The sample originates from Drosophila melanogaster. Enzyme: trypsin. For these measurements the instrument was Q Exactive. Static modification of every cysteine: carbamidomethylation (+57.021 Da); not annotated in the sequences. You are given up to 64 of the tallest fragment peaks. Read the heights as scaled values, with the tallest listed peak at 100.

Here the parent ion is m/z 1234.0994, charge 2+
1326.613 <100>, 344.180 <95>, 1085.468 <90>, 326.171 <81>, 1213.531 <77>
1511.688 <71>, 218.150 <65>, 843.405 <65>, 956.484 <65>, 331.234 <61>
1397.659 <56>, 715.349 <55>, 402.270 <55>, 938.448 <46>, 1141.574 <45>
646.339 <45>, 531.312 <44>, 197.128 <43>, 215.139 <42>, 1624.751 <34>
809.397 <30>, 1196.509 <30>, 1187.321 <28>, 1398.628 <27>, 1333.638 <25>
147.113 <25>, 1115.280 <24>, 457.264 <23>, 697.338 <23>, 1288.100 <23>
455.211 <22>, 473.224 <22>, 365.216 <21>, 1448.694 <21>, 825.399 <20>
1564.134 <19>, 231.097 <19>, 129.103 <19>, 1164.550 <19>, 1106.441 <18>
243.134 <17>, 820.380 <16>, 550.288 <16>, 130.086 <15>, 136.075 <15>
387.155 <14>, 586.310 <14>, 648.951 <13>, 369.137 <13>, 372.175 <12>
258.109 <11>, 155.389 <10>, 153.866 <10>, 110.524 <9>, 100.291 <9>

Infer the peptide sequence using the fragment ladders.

The neutral mass of the precursor (m/z 1234.0994, 2+) is 2466.184 Da.

With water plus a proton (19.018) as the starting point, the y ladder from the C-terminus reads:
y1 147.113: +128.095 = K
y2 218.150: +71.037 = A
y3 331.234: +113.084 = L/I
y4 402.270: +71.036 = A
y5 531.312: +129.042 = E
y6 646.339: +115.027 = D
y7 809.397: +163.058 = Y
y8 938.448: +129.051 = E
y9 1085.468: +147.020 = M(+15.99)
y10 1213.531: +128.063 = Q
y11 1326.613: +113.082 = L/I
y12 1397.659: +71.046 = A
y13 1511.688: +114.029 = N
Intact peptide (MH+) less the final y ion: 955.50 = a gap of unknown composition

b ions, from the N-terminus, starting at a proton (1.007):
b2 215.139: +214.132 = maybe L/I + T; order not shown
b3 344.180: +129.041 = E
b4 457.264: +113.084 = L/I
b5 586.310: +129.046 = E
b6 715.349: +129.039 = E
b7 843.405: +128.056 = Q
b8 956.484: +113.079 = L/I
b10 1141.574: +185.090 = maybe A + N, or G + Q; order not shown

Sequence with mass gaps: (214.132 Da)ELEEQLNALQM[Oxidation]EYDEALAK. Leu and Ile weigh the same, so both are written L.

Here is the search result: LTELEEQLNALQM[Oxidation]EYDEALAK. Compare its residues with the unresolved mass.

LT accounts for the 214.132 gap (calc. 214.132).
The peptide's calculated mass is 2466.184 Da.

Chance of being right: 99%
Matched peaks: y1-H2O = 129.103 | y1-NH3 = 130.086 | imm Y = 136.075 | y1 = 147.113 | b2-H2O = 197.128 | b2 = 215.139 | y2 = 218.150 | int TE = 231.097 | int EL = 243.134 | int EQ = 258.109 | b3-H2O = 326.171 | y3 = 331.234 | b3 = 344.180 | int ELE = 372.175 | y4 = 402.270 | b4 = 457.264 | int TELE = 473.224 | y5 = 531.312 | b5 = 586.310 | y6 = 646.339 | b6-H2O = 697.338 | b6 = 715.349 | y7 = 809.397 | b7-H2O = 825.399 | b7 = 843.405 | y8 = 938.448 | b8 = 956.484 | y9 = 1085.468 | b10 = 1141.574 | y10-NH3 = 1196.509 | y10 = 1213.531 | y11 = 1326.613 | y12 = 1397.659 | y13 = 1511.688